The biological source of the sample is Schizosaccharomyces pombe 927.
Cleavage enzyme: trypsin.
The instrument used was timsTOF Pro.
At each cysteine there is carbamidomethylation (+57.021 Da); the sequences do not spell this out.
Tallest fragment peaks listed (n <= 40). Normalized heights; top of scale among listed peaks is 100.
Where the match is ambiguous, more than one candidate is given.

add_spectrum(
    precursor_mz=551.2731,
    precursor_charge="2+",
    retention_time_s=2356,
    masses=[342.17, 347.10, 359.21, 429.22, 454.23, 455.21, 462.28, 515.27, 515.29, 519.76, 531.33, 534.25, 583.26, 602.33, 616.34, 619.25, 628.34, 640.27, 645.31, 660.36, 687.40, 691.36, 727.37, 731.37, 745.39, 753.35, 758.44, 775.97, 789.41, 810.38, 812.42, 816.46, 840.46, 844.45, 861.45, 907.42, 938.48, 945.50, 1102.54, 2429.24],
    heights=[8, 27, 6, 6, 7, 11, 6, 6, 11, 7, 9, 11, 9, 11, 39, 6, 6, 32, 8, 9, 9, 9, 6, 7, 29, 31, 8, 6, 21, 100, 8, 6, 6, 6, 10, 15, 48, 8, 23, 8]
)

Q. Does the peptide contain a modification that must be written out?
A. The answer is no.

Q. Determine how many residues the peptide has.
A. A total of 9 residues.

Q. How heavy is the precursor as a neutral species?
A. From (m/z − 1.00728) × 2 we get 1100.532 Da.

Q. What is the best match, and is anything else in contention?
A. YKGIGECFK
Match probability: 99%

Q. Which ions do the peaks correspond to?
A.
810.38: y7
938.48: y8
640.27: y5
753.35: y6
347.10: internal-GEC
583.26: y4
462.28: b4

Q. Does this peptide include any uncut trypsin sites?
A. Yes, 1; the enzyme did not cut after K2.

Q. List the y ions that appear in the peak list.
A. y4, y5, y6, y7 and y8.

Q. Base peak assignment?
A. The peak at m/z 810.38 is y7: the last 7 residues (GIGECFK), charge 1+.

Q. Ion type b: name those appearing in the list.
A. b4.